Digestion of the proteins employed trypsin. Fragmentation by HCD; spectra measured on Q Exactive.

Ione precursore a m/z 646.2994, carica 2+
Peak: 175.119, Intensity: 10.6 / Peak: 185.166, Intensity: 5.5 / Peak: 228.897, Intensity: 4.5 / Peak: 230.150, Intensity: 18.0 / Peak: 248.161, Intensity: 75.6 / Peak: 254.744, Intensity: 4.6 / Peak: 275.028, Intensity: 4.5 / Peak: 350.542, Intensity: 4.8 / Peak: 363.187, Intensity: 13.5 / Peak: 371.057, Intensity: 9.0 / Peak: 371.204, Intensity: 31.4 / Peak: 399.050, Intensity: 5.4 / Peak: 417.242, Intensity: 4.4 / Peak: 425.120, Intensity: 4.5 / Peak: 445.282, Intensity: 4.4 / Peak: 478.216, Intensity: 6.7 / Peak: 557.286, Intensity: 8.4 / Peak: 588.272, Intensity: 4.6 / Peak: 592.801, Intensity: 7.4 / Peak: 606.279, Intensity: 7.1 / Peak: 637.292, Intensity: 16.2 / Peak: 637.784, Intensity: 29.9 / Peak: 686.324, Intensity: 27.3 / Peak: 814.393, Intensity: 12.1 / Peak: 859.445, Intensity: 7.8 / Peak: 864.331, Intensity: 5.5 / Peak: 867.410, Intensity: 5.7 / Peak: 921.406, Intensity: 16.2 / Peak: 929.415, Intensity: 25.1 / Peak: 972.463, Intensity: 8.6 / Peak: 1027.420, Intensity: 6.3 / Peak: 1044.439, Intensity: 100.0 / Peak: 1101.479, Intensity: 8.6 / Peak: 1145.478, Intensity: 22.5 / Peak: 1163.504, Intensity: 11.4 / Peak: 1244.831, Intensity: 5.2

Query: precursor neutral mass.
Taking the proton mass 1.00728 off the m/z and then multiplying by 2 gives 1290.584 Da.

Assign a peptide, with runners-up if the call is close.
RVDWEQDDTK [firm]

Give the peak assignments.
230.150 y2-H2O, 248.161 y2, 363.187 y3, 371.204 b3, 478.216 y4, 557.286 b4, 588.272 y5-H2O, 606.279 y5, 637.292 prec-H2O 2+, 637.784 prec-NH3 2+, 686.324 b5, 814.393 b6, 921.406 y7, 929.415 b7, 1027.420 b8-NH3, 1044.439 b8, 1145.478 b9

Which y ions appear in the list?
y2, y3, y4, y5 and y7.

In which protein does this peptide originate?
Hydrogenase regulation HoxX (hoxX, O67224), residues 174 to 183.

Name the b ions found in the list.
b3, b4, b5, b6, b7, b8 and b9.